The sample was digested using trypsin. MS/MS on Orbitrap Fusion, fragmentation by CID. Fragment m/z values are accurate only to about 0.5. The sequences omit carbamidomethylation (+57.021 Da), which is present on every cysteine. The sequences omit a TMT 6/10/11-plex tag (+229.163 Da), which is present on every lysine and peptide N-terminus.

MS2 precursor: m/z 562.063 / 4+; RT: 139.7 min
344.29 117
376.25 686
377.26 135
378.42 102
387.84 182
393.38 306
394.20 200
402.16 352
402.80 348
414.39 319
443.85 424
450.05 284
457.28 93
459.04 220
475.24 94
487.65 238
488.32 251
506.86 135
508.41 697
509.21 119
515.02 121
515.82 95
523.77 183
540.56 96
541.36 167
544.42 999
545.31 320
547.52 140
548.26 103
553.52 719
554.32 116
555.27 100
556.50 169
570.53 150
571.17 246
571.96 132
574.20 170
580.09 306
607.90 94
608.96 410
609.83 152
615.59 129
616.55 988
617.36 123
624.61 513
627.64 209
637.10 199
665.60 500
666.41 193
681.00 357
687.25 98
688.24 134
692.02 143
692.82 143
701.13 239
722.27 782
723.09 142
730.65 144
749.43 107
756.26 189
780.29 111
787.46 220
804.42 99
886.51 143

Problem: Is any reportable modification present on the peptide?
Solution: No reportable modification.

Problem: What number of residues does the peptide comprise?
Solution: 16 amino acid residues.

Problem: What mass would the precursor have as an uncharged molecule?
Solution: The m/z less the proton mass (1.00728), all multiplied by 4, is 2244.223 Da.

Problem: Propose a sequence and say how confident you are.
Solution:
1. ESQISAEIELLPTNDK [99%]

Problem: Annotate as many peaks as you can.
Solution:
  376.25 y1
  377.26 y1 isotope
  544.42 b8++
  574.20 b3
  580.09 y8++
  608.96 b9++
  665.60 b10++
  687.25 b4
  701.13 y10++
  722.27 b11++

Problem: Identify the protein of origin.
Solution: AP-2 complex subunit mu (AP2M1, Q96CW1), residues 363 to 378.

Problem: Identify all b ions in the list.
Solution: b3, b4, b8, b9, b10 and b11.